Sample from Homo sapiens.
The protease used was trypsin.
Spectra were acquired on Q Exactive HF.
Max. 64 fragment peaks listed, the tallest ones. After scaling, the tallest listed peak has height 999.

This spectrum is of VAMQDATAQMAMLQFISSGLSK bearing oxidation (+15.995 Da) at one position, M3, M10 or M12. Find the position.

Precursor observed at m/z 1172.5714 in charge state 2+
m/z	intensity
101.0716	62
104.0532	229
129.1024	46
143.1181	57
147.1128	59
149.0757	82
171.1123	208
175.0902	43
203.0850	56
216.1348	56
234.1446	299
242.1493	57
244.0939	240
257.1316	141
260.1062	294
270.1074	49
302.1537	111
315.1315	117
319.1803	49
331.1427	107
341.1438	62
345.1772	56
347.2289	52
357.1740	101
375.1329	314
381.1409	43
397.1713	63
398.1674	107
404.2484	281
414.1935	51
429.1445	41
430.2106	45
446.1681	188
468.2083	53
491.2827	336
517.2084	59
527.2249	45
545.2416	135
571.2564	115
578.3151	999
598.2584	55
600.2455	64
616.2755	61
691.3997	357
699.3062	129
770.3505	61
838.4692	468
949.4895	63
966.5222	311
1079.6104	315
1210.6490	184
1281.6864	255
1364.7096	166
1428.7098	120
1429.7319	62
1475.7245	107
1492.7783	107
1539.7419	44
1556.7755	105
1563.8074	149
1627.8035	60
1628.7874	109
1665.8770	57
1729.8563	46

The assignment to M10 agrees with y11 at 1210.6490 and y12 at 1281.6864, while the assignment to M12 does not. When tested against b3 at 302.1537, b5 at 545.2416 and y13 at 1428.7098, the placement at M10 holds and the placement at M3 does not. Site: M10. Peptide: VAMQDATAQM[Oxidation]AMLQFISSGLSK.

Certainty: 99%
Interpreted peaks:
147.11 → y1
234.14 → y2
347.23 → y3
404.25 → y4
491.28 → y5
578.32 → y6
691.40 → y7
838.47 → y8
966.52 → y9
1079.61 → y10
1210.65 → y11
1281.69 → y12
1428.71 → y13
1556.78 → y14
1627.80 → y15
171.11 → b2
302.15 → b3
430.21 → b4
545.24 → b5
616.28 → b6
129.10 → y1-H2O
216.13 → y2-H2O
949.49 → y9-NH3
1492.78 → y14-CH4SO
1539.74 → y14-NH3
527.22 → b5-H2O
598.26 → b6-H2O
699.31 → b7-H2O
770.35 → b8-H2O
143.12 → a2
175.09 → int. AM-CO
203.09 → int. AM
242.15 → int. LQ
244.09 → int. QD
260.11 → int. MQ
315.13 → int. QDA
331.14 → int. AMQ
345.18 → int. ISSG
375.13 → int. MQD
446.17 → int. AMQD
101.07 → immonium Q
104.05 → immonium M